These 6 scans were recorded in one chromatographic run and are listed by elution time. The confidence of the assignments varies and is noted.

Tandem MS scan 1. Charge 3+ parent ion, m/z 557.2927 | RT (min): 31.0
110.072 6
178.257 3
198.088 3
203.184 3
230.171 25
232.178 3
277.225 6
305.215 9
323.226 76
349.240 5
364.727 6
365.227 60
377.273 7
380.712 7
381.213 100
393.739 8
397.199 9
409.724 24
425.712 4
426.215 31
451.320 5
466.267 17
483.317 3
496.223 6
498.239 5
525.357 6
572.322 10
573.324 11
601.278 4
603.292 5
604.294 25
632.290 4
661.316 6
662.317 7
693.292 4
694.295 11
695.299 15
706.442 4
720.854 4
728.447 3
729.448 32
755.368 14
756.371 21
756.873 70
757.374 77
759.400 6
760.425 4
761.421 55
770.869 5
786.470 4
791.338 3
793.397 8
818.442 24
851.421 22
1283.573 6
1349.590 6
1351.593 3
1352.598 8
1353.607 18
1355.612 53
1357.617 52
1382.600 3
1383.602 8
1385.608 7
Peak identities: no assignments
Top hit: no reliable match

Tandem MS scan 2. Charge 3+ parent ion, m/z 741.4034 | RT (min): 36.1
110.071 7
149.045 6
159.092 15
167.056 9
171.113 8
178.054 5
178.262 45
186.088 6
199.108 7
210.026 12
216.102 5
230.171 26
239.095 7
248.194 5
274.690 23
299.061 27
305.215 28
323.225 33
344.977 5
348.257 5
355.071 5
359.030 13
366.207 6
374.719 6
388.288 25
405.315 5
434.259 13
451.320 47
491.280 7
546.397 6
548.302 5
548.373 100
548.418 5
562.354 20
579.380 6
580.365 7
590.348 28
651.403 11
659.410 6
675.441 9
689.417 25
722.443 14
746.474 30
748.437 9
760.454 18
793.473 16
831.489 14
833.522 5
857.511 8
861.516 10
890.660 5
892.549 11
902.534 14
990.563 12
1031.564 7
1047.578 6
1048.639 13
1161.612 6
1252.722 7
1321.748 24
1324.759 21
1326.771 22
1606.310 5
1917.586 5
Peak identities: 451.32: y1 +K(tmtpro) | 548.37: y2 +P | 274.69: y2^2 | 746.47: y4 +PT | 748.44: b3 +WEK(tmtpro) | 374.72: b3^2 | 861.52: b4 +L | 990.56: b5 +E | 1047.58: b6 +G | 857.51: y5-18 | 366.21: b3-17^2 | 833.52: a4 | 675.44: EK(tmtpro)L internal | 159.09: immonium W | 305.22: whole tag
Top hit: WEK(tmtpro)LEGQGDEPTPK(tmtpro) (very high)

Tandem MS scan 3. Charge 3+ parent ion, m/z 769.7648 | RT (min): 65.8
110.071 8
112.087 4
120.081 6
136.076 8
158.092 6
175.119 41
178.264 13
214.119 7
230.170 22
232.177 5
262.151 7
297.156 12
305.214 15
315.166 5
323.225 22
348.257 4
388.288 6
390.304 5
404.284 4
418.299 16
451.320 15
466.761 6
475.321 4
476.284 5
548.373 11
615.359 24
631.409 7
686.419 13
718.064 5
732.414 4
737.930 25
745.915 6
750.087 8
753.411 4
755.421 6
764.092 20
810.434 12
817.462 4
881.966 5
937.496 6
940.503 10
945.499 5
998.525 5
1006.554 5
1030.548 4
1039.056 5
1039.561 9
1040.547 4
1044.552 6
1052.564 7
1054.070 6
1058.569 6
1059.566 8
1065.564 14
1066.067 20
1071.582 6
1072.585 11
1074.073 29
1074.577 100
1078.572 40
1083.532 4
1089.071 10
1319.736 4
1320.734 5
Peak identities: 175.12: y1 +R | 262.15: y2 +S | 476.28: y4 +TI | 686.42: y6 +PL | 817.46: y7 +M | 1078.57: y9 +FN | 945.50: y14^2 | 418.30: b1 +(tmtpro)-L | 615.36: b6^2 | 745.92: b8^2 +FN | 158.09: y1-17 | 1058.57: b14-17^2 | 390.30: a1 | 764.09: precursor-17^3 | 112.09: immonium R-17 | 120.08: immonium F | 305.21: whole tag
Top hit: (tmtpro)-LQGGK(tmtpro)DFNMPLTISR + a sodium ion in place of a proton (+21.982 Da) (site open) (high)

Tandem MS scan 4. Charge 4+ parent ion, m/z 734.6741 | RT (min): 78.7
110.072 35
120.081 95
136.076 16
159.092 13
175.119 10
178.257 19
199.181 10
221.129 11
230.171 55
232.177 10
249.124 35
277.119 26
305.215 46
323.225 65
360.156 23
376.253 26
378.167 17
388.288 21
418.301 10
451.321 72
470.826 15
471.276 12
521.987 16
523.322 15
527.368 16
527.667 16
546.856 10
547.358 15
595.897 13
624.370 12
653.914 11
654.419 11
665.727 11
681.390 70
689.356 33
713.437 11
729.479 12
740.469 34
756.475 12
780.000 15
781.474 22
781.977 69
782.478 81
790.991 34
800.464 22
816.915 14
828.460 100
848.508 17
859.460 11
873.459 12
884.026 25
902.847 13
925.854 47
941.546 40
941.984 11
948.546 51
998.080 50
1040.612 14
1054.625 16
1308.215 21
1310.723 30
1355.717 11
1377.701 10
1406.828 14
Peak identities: 451.32: y1 +K(tmtpro) | 470.83: y3^2 +GK(tmtpro) | 527.37: y4^2 +I | 595.90: y5^2 +H | 729.48: y8^2 +PGI | 780.00: y9^2 +T | 848.51: y10^2 +D(na) | 884.03: y11^2 +A | 948.55: y12^2 +E | 998.08: y13^2 +V | 665.73: y13^3 | 1054.63: y14^2 +I | 376.25: b1 +(tmtpro)-A | 523.32: b2 +F | 624.37: b3 +T | 681.39: b4 +G | 828.46: b5 +F | 941.55: b6 +I | 1040.61: b7 +V | 1377.70: b10 +EAD(na) | 941.98: b15^2 | 800.46: a5 | 221.13: FT-28 internal | 249.12: FT internal | 110.07: immonium H | 120.08: immonium F | 305.22: whole tag
Top hit: (tmtpro)-AFTGFIVEADTPGIHIGK(tmtpro)K(tmtpro) with a sodium ion in place of a proton (+21.982 Da); the site is not settled (high)

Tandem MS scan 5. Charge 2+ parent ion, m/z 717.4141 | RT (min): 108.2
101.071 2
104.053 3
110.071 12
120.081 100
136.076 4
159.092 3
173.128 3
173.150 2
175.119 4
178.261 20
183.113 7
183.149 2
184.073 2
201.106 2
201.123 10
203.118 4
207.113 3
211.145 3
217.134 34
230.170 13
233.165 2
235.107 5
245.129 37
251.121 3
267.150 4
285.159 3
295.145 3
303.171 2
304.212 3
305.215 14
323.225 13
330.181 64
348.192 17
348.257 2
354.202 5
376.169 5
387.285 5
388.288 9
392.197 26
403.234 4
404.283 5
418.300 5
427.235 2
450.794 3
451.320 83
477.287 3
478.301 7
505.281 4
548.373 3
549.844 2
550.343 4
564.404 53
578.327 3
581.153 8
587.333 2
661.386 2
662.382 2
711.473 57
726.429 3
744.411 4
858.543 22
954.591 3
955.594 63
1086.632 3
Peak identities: 451.32: y1 +K(tmtpro) | 564.40: y2 +L | 711.47: y3 +F | 858.54: y4 +F | 955.59: y5 +P | 478.30: y5^2 | 1086.63: y6 +M | 201.12: b2 +LS | 348.19: b3 +F | 183.11: b2-18 | 330.18: b3-18 | 173.13: a2 | 207.11: SF-28 internal | 217.13: PF-28 internal | 235.11: SF internal | 245.13: PF internal | 267.15: FF-28 internal | 295.15: FF internal | 376.17: FMP internal | 392.20: PFF internal | 505.28: PFFL internal | 104.05: immonium M | 120.08: immonium F | 305.22: whole tag
Top hit: LSFMPFFLK(tmtpro) (very high)

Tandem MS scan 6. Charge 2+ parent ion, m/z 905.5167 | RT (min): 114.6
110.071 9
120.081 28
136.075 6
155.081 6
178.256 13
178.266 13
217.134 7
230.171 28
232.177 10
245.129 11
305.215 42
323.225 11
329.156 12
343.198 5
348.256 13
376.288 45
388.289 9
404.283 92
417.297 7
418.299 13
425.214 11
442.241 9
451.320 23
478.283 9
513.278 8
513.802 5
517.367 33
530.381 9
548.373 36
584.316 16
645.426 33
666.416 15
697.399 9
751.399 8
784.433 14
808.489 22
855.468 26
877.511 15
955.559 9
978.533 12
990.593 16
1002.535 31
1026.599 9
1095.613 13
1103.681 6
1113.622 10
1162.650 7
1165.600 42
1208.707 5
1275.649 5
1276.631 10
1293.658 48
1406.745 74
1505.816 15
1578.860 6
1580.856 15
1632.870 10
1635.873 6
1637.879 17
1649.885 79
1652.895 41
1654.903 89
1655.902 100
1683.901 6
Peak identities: 329.16: y3 +GD(-h2o)R | 442.24: y4 +I | 513.28: y5 +A | 584.32: y6 +A | 697.40: y7 +I | 784.43: y8 +S | 855.47: y9 +A | 1002.54: y10 +F | 1165.60: y11 +Y | 1293.66: y12 +Q | 1406.75: y13 +I | 404.28: b1 +(tmtpro)-V | 517.37: b2 +I | 645.43: b3 +Q | 808.49: b4 +Y | 955.56: b5 +F | 1026.60: b6 +A | 1113.62: b7 +S | 425.21: y4-17 | 1275.65: y12-18 | 1276.63: y12-17 | 1095.61: b7-18 | 1208.71: b8-18 | 376.29: a1 | 343.20: ASIA internal | 120.08: immonium F | 136.08: immonium Y | 305.22: whole tag
Top hit: (tmtpro)-VIQYFASIAAIGD(-h2o)R (high)

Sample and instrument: Sample organism: Mus musculus. Sample details: material: heart. Proteins were subjected to digestion with trypsin. Recorded with HCD fragmentation (instrument: Orbitrap Fusion Lumos).